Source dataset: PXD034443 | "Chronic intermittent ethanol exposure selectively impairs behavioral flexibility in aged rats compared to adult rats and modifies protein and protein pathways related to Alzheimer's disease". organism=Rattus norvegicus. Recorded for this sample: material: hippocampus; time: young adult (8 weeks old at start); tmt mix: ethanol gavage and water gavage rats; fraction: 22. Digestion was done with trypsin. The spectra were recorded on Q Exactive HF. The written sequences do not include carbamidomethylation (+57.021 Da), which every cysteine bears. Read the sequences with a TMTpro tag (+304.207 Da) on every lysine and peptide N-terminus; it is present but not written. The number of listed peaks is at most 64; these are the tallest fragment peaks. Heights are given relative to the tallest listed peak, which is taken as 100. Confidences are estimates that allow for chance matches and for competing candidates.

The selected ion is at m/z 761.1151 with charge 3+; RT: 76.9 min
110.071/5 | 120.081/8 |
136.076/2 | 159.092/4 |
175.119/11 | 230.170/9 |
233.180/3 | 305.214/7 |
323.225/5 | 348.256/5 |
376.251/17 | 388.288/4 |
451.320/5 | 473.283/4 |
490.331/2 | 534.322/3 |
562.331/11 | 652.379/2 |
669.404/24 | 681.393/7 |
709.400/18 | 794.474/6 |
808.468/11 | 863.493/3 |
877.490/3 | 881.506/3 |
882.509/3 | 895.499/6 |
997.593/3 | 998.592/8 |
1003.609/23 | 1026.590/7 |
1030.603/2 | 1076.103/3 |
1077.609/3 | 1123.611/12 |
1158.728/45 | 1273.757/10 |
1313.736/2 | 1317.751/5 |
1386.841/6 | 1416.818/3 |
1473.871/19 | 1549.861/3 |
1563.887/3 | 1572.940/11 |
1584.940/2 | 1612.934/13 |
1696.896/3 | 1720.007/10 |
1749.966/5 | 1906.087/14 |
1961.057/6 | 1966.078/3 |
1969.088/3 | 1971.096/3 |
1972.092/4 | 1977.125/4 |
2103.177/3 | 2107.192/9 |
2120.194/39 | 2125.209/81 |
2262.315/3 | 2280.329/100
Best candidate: AWFVSLDGKPVAQVR
Conf.: 99%
Modified residues: only the fixed ones; Chemical formula: C94[13C]14H171N23[15N]4O26; Calculated mass: 2280.3240 Da; Precursor error: -0.2 ppm; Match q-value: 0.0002; Neutral mass: 2280.323 Da
Matched peaks:
120.081,immonium F
159.092,immonium W
175.119,y1
305.214,tag ion
348.256,a1
376.251,b1
473.283,y4
490.331,int(GK)
562.331,b2
652.379,y6-17
669.404,y6
709.400,b3
808.468,b4
877.490,b5-18
895.499,b5
1123.611,b7
1158.728,y8
1273.757,y9
1386.841,y10
1473.871,y11
1572.940,y12
1584.940,a9
1612.934,b9
1720.007,y13
1906.087,y14